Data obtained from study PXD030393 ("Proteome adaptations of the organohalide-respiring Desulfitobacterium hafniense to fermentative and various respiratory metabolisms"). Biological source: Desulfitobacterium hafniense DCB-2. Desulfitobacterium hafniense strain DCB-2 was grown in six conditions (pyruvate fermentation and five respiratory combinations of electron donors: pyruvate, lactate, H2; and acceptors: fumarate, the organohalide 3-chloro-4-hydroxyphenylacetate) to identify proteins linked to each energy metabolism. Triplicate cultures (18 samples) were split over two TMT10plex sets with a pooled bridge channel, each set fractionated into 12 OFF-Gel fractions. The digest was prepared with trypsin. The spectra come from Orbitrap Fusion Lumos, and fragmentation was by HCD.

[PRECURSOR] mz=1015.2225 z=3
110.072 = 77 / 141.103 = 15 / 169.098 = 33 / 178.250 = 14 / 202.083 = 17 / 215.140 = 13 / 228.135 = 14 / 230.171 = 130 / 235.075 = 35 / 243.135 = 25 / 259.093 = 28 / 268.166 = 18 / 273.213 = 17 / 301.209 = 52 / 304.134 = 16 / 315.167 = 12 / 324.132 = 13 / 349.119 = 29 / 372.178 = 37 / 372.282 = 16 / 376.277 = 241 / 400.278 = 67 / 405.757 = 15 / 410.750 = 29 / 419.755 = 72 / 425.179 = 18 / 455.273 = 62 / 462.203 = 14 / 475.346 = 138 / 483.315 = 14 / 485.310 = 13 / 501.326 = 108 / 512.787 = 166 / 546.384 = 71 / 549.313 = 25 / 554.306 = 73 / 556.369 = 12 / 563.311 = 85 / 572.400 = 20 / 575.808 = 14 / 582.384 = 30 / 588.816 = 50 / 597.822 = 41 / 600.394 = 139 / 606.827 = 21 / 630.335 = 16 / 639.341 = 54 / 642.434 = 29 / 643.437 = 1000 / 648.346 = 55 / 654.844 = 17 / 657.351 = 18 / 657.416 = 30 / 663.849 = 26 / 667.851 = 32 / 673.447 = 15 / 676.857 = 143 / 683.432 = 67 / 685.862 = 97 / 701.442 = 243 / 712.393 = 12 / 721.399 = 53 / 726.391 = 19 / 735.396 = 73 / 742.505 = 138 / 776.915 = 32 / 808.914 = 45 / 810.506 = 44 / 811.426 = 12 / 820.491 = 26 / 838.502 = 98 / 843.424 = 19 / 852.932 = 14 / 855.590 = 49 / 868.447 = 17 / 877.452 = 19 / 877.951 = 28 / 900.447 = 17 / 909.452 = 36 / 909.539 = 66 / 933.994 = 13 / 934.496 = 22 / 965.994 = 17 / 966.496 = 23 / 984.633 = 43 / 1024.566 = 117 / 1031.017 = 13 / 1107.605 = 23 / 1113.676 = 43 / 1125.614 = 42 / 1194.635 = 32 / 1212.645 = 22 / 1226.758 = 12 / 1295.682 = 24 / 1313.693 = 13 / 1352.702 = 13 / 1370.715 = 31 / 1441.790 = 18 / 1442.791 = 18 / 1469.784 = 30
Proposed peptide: [+229.1629]-AVTVTHADTSTGVM[+15.9949]SNLEELVPAVK[+229.1629]
Est. probability: 99%
Bond coverage: 23 of 24; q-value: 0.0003; Protein: Alanine--glyoxylate transaminase (Dhaf_4850, B8G0A9); Location: 131-155; Observed mass: 3042.646 Da; Order not fixed by the main ion series: S15-N16
Fragment ions:
m/z 643.437: y4
m/z 701.442: b5
m/z 376.277: y1
m/z 512.787: b8(2+)
m/z 676.857: b12-18(2+)
m/z 600.394: b4
m/z 475.346: y2
m/z 742.505: y5
m/z 230.171: whole tag
m/z 1024.566: b8
m/z 501.326: b3
m/z 838.502: b6
m/z 685.862: b12(2+)
m/z 563.311: b9(2+)
m/z 110.072: imm(H)
m/z 735.396: b13(2+)
m/z 554.306: b9-18(2+)
m/z 419.755: b6(2+)
m/z 546.384: y3
m/z 400.278: b2
m/z 683.432: b5-18
m/z 909.539: b7
m/z 455.273: b7(2+)
m/z 648.346: b11-18(2+)
m/z 301.209: b1
m/z 855.590: y6
m/z 808.914: b14(2+)
m/z 810.506: a6
m/z 984.633: y7
m/z 1113.676: y8
m/z 1125.614: b9
m/z 597.822: b10-18(2+)
m/z 372.178: int LEE
m/z 909.452: b16(2+)
m/z 235.075: int M[+15.9949]S
m/z 169.098: int PA
m/z 1194.635: b10-18
m/z 1370.715: b12
m/z 1469.784: b13
m/z 582.384: b4-18
m/z 349.119: int M[+15.9949]SN
m/z 410.750: b6-18(2+)
m/z 259.093: int EE
m/z 820.491: b6-18
m/z 243.135: int LE
m/z 1295.682: b11-18
m/z 1107.605: b9-18
m/z 966.496: b17(2+) isotope
m/z 1212.645: b10
m/z 606.827: b10(2+)
m/z 572.400: a4
m/z 726.391: b13-18(2+)
m/z 843.424: b15-18(2+)
m/z 268.166: int VPA
m/z 657.351: b11(2+)
m/z 425.179: int THAD
m/z 1442.791: a13 isotope
m/z 1441.790: a13
m/z 965.994: b17(2+)
m/z 202.083: int SN
m/z 900.447: b16-18(2+)
m/z 273.213: a1
m/z 372.282: a2
m/z 304.134: int GVM[+15.9949]
m/z 141.103: int PA-28
m/z 673.447: a5
m/z 462.203: int M[+15.9949]SNL
m/z 483.315: b3-18
m/z 228.135: int NL
m/z 1352.702: b12-18
m/z 215.140: int LE-28
m/z 324.132: int HAD
m/z 1313.693: b11
m/z 315.167: int SNL
m/z 1226.758: y9